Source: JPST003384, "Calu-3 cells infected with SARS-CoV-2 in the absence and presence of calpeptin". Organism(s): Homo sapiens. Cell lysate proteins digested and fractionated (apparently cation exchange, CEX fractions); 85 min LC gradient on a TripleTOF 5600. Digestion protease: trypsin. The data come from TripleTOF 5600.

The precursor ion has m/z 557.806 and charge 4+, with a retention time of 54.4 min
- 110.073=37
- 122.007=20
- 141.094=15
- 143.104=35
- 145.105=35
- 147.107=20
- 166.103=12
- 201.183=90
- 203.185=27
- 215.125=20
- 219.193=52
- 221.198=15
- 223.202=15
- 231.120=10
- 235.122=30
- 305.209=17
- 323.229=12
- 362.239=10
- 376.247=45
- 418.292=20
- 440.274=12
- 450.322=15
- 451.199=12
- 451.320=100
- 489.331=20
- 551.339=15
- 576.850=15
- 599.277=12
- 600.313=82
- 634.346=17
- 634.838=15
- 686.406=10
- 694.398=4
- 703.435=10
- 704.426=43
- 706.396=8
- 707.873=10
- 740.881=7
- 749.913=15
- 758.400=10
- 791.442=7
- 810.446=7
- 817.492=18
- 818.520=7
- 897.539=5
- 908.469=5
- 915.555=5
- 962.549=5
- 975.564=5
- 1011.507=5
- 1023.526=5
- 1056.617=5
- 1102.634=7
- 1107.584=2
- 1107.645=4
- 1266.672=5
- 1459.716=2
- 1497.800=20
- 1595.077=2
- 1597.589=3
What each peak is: y1 = 451.320 | y2 = 600.313 | b1 = 376.247 | b2 = 489.331 | b4 = 704.426 | b5 = 817.492 | b9²⁺ = 634.346 | b10²⁺ = 707.873 | b11²⁺ = 758.400 | b4-H2O = 686.406 | b6-NH3 = 897.539 | b11-H2O = 1497.800 | immonium H = 110.073 | tag ion = 305.209
Rank 1: (itraq8)-ALTNLPHTDFTLC(mmts)K(itraq8)
Estimated confidence: 0.99
Elemental formula: C85[13C]14H162N24[15N]2O27S2
Calculated monoisotopic mass: 2227.1955 Da
Explained intensity: 39%
Bond coverage: 9 of 13
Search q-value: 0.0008
Source protein: Eukaryotic translation initiation factor 3 subunit K (EIF3K, Q9UBQ5)
Taxon: Homo sapiens
Precursor neutral mass: 2227.195 Da